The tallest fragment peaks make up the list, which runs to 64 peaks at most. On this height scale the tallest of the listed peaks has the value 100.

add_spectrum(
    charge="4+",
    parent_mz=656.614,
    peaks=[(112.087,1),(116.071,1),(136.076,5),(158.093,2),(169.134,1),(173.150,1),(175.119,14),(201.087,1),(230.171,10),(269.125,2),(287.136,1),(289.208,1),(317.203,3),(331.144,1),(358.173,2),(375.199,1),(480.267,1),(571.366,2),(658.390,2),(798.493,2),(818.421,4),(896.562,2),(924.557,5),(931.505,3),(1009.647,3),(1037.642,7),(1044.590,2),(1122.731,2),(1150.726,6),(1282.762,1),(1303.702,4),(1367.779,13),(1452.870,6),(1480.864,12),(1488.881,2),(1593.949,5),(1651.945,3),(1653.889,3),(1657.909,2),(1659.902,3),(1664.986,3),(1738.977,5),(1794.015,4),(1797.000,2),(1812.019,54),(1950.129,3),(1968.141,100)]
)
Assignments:
* 112.087 = immonium R-NH3
* 136.076 = immonium Y
* 158.093 = y_1-NH3
* 175.119 = y_1
* 230.171 = tag ion
* 571.366 = b_3
* 798.493 = b_5
* 1303.702 = y_9
Top hit: (+229.16)-IIDINYYPVPEAC(+57.02)LSNK(+229.16)R, low
Observed mass: 2622.427 Da

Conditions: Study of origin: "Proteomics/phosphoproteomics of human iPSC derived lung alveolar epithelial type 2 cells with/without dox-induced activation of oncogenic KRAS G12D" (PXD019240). The sample comes from Homo sapiens. Peptides were produced with trypsin as the protease. Source instrument: Q Exactive HF-X. Charge deconvolution was applied to those fragments whose charge was readable.